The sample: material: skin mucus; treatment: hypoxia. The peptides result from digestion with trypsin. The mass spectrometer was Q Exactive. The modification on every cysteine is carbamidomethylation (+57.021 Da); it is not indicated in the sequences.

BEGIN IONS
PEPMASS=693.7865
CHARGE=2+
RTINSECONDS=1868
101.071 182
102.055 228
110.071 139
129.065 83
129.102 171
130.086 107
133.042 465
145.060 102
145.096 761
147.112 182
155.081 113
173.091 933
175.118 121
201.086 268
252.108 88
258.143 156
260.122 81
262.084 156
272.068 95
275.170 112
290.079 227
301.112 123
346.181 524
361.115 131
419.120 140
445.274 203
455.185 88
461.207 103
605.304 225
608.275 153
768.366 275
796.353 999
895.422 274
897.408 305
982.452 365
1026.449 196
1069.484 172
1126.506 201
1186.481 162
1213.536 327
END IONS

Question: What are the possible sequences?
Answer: AECEEYCGLQK [0.99]

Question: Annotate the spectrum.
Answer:
  147.112 y1
  275.170 y2
  445.274 y4
  605.304 y5
  768.366 y6
  897.408 y7
  1026.449 y8
  1186.481 y9
  201.086 b2
  361.115 b3
  129.102 y1-H2O
  130.086 y1-NH3
  258.143 y2-NH3
  173.091 a2
  419.120 internal ECE
  101.071 imm. Q
  102.055 imm. E
  133.042 imm. C(cam)
Further peaks fit a co-eluting peptide: TASGSSVTSFDGNR, 2+, precursor 693.32. Ions: y1 175.118, b3 260.122, y3 346.181, y4 461.207, y5 608.275, y7 796.353, y8 895.422, y9 982.452, y10 1069.484, y11 1126.506, y12 1213.536